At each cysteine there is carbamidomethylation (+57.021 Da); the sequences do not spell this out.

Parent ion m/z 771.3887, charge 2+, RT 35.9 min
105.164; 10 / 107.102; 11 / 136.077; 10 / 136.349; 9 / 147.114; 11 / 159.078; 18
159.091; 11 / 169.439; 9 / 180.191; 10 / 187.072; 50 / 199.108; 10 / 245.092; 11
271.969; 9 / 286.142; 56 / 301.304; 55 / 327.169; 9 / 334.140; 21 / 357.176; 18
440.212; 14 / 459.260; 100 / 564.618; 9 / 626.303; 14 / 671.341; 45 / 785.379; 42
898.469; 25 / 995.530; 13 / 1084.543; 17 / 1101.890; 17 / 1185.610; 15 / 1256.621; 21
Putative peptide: DAVATWLNPDPSQK
Estimated confidence: 99%
Mods: none
Molecular formula: C68H104N18O23
Precursor error: +6.9 ppm
Backbone bonds with an ion: 9 of 13
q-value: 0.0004
Precursor neutral mass: 1540.763 Da
Cleavage: one end was not made by the enzyme
Residues whose order the peaks leave open: D1-A2, P9-D10, P11-Q13
Annotated peaks:
459.260: y4
286.142: b3
187.072: b2
671.341: y6
785.379: y7
898.469: y8
1256.621: y11
357.176: b4
159.078: a2
1084.543: y9
1185.610: y10
626.303: b6-H2O
440.212: b5-H2O
147.114: y1
159.091: imm(W)

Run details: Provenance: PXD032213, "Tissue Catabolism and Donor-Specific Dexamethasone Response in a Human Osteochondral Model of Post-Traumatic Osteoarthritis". The sample was prepared from Homo sapiens. Experimental condition: material: explant culture medium; clinical group: normal (Collins grade 0-1); treatment: mechanical injury + TNF-alpha/IL-6/sIL-6R; dose: 60% strain impact; 25 ng/mL TNF-alpha + 50 ng/mL IL-6 + 250 ng/mL sIL-6R; time: pooled medium days 3-21; medium: low-glucose phenol red-free DMEM. The protease here was trypsin. The fragmentation method was HCD, and the measurements were made on Q Exactive HF-X.